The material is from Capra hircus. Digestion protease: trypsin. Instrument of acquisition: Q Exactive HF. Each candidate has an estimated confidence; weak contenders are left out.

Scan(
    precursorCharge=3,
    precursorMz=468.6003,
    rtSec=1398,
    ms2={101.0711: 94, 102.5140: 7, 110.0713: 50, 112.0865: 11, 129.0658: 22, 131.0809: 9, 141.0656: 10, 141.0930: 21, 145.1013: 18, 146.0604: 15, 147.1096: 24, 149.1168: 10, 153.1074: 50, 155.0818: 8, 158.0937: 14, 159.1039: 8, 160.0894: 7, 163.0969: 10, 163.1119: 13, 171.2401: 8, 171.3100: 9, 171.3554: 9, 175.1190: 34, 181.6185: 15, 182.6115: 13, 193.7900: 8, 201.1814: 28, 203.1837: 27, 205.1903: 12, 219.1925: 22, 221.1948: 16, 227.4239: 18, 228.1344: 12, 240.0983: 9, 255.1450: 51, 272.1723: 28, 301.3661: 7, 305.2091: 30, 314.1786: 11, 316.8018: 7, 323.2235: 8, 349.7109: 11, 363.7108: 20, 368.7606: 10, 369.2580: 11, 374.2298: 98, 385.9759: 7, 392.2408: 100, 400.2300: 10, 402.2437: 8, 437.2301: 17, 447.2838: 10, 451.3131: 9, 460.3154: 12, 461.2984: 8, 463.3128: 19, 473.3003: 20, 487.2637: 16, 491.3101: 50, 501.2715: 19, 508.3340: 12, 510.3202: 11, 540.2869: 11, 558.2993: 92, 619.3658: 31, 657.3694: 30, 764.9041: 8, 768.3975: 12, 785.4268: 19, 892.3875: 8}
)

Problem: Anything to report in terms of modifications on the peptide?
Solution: Yes, list an iTRAQ 8-plex tag on the N-terminus.

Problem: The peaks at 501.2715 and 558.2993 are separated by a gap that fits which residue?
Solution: Difference 57.0278, in line with glycine (G) (residue mass 57.0215).

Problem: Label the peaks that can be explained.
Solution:
| m/z | ion |
|---|---|
| 175.1190 | y1 |
| 272.1723 | y2 |
| 400.2300 | y3 |
| 501.2715 | y4 |
| 558.2993 | y5 |
| 657.3694 | y6 |
| 785.4268 | y7 |
| 392.2408 | b1 |
| 491.3101 | b2 |
| 619.3658 | b3 |
| 158.0937 | y1-17 |
| 255.1450 | y2-17 |
| 540.2869 | y5-18 |
| 768.3975 | y7-17 |
| 473.3003 | b2-18 |
| 463.3128 | a2 |
| 101.0711 | imm. Q |
| 112.0865 | imm. R-17 |

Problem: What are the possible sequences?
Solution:
1. (+304.21)-SVQQVGTQPR - confident, 99%